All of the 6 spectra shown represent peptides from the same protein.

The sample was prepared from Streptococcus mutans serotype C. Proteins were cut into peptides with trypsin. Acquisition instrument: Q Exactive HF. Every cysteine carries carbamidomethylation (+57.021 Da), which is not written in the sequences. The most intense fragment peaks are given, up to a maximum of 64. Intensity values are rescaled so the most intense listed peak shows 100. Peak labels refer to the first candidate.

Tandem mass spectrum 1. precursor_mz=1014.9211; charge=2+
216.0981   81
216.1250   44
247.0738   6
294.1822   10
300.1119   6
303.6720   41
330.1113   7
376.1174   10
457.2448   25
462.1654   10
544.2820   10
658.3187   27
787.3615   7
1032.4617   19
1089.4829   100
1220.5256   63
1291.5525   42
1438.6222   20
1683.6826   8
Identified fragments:
y2 +FK: 294.1822
y3 +Y: 457.2448
y4 +S: 544.2820
y5 +N: 658.3187
y6 +E: 787.3615
y9 +GST: 1032.4617
y10 +G: 1089.4829
y11 +M: 1220.5256
y12 +A: 1291.5525
y13 +F: 1438.6222
b2 +TN: 216.0981
b4 +MD: 462.1654
b3-NH3: 330.1113
internal MD: 247.0738
internal MDE: 376.1174
What it could be:
1. TNMDEFAMGGSTENSYFK	99%

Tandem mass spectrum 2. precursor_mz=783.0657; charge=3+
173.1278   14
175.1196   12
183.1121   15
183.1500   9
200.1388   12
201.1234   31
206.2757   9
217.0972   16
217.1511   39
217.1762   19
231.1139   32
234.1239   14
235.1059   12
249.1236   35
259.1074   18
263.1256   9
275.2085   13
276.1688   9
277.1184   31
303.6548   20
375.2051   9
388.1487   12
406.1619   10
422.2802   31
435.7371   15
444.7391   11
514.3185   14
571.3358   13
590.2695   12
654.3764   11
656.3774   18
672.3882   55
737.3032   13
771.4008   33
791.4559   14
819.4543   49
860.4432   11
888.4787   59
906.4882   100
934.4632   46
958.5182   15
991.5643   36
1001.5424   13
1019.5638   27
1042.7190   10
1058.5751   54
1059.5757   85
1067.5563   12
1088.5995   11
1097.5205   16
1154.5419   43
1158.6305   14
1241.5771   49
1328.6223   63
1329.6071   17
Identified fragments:
y2 +KK: 275.2085
y3 +F: 422.2802
y5 +AY: 656.3774
y6 +D: 771.4008
y7 +Y: 934.4632
y8 +Y: 1097.5205
y9 +G: 1154.5419
y10 +S: 1241.5771
y11 +S: 1328.6223
b3 2+ +RIM: 201.1234
b4 +L: 514.3185
b5 +G: 571.3358
b6 +T: 672.3882
b7 +F: 819.4543
b8 +S: 906.4882
b9 +L: 1019.5638
b6-H2O: 654.3764
b8-H2O: 888.4787
b8-H2O 2+: 444.7391
b9-H2O: 1001.5424
b10-H2O: 1088.5995
a7: 791.4559
internal FS-H2O: 217.0972
internal TF-H2O: 231.1139
internal FS: 235.1059
internal TF: 249.1236
internal FK: 276.1688
What it could be:
1. RIMLGTFSLSSGYYDAYFKK	99%

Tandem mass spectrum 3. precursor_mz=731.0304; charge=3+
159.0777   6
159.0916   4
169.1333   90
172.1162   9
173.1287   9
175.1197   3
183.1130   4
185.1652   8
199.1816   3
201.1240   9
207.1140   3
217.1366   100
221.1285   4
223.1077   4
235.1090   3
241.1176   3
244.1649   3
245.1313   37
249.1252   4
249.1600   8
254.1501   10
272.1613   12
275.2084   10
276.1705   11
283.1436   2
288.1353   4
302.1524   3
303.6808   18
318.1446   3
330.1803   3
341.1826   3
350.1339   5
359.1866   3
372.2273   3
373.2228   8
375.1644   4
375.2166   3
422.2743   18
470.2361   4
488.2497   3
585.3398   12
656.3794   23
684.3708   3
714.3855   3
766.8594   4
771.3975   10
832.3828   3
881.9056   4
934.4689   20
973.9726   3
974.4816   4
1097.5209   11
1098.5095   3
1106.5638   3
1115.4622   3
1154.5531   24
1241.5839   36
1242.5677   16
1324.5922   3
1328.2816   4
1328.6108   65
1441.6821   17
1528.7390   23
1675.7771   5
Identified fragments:
y2 +KK: 275.2084
y3 +F: 422.2743
y4 +Y: 585.3398
y5 +A: 656.3794
y6 +D: 771.3975
y7 +Y: 934.4689
y8 +Y: 1097.5209
y9 +G: 1154.5531
y10 +S: 1241.5839
y11 +S: 1328.6108
y12 +L: 1441.6821
y13 +S: 1528.7390
y14 +F: 1675.7771
y17 2+ +LGT: 973.9726
b2 +IM: 245.1313
a2: 217.1366
internal GT: 159.0777
internal SL-CO: 173.1287
internal SL-H2O: 183.1130
internal SL: 201.1240
internal FS-CO: 207.1140
internal TF-CO: 221.1285
internal FS: 235.1090
internal TF: 249.1252
internal LGT-H2O: 254.1501
internal LGT: 272.1613
internal FK: 276.1705
internal MLG: 302.1524
internal YDA: 350.1339
y17 2+ isotope: 974.4816
What it could be:
1. IMLGTFSLSSGYYDAYFKK	99%

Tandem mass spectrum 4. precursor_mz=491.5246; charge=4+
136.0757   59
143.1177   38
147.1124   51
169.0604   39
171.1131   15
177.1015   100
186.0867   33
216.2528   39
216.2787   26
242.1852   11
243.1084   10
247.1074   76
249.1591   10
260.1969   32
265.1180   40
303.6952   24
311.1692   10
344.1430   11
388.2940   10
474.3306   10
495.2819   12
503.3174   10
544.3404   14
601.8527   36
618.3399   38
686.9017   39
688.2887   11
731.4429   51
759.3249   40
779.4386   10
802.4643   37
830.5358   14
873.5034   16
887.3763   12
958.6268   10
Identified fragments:
y1 +K: 147.1124
y2 +L: 260.1969
y4 +TI: 474.3306
y7 +VKE: 830.5358
y8 +K: 958.6268
y9 2+ +E: 544.3404
y10 2+ +D: 601.8527
y12 2+ +GI: 686.9017
y14 2+ +GQ: 779.4386
y2-H2O: 242.1852
a2: 265.1180
internal GQG: 243.1084
imm. Y: 136.0757
What it could be:
1. EYIGQGIDEKVKETILK	99%
Probably mixed in: GFDTERDAAQAALDDLKK (4+, m/z 491.75): y3 388.2940, y4 503.3174, y7 802.4643, y8 873.5034

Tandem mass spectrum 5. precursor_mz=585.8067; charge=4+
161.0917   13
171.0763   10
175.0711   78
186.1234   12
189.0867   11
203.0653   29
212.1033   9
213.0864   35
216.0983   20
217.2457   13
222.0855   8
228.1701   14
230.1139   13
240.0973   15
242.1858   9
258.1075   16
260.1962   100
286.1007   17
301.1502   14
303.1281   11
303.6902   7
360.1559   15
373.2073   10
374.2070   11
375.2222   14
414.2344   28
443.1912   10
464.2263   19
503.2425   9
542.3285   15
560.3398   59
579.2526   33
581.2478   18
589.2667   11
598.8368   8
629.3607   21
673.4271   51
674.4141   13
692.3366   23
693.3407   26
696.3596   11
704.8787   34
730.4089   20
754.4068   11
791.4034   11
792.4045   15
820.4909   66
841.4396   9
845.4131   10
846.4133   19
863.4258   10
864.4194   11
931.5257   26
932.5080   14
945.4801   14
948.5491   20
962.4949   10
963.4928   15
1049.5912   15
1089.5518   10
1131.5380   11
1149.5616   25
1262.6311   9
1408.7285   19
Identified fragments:
y2 +IK: 260.1962
y3 +D: 375.2222
y5 +GK: 560.3398
y6 +I: 673.4271
y7 +F: 820.4909
y8 +Q: 948.5491
y9 +T: 1049.5912
y10 2+ +F: 598.8368
y12 +PD: 1408.7285
y12 2+: 704.8787
y13 2+ +V: 754.4068
b2 +DS: 203.0653
y2-H2O: 242.1858
y5-H2O: 542.3285
y8-NH3: 931.5257
y12-NH3 2+: 696.3596
b3-H2O: 286.1007
a2: 175.0711
internal ST-CO: 161.0917
internal ST-H2O: 171.0763
internal GK: 186.1234
internal ST: 189.0867
internal TQ-H2O: 212.1033
internal PD: 213.0864
internal SQ: 216.0983
internal VK: 228.1701
internal TQ: 230.1139
internal GKD: 301.1502
internal SSQ: 303.1281
internal PDF: 360.1559
internal IGKD: 414.2344
What it could be:
1. DSTSSQVKVPDFTQFIGKDIK	99%

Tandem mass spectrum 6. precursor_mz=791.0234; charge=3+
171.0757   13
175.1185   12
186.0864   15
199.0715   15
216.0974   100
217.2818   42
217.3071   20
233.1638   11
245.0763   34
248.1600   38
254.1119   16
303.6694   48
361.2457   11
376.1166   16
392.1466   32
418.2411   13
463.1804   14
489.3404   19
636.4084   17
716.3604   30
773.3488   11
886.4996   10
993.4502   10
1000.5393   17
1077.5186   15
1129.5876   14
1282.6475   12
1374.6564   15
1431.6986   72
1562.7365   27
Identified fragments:
y2 +TK: 248.1600
y3 +L: 361.2457
y4 +K: 489.3404
y5 +F: 636.4084
y7 +SY: 886.4996
y8 +N: 1000.5393
y9 +E: 1129.5876
y13: 1431.6986
y13 2+: 716.3604
y14 +M: 1562.7365
b2 +TN: 216.0974
b2-NH3: 199.0715
internal DE: 245.0763
internal MDE: 376.1166
internal DEF: 392.1466
internal DEFA: 463.1804
What it could be:
1. TNMDEFAMGGSTENSYFKLTK	99%

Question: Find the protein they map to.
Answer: Glutamyl-tRNA(Gln) amidotransferase subunit A (gatA, Q8DSG5).

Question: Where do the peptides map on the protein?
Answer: TNMDEFAMGGSTENSYFK (120-137), TNMDEFAMGGSTENSYFKLTK (120-140), DSTSSQVKVPDFTQFIGKDIK (235-255), EYIGQGIDEKVKETILK (264-280), RIMLGTFSLSSGYYDAYFKK (356-375), IMLGTFSLSSGYYDAYFKK (357-375).

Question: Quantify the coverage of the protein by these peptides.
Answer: Coverage by residue: 79 of 488 (16%).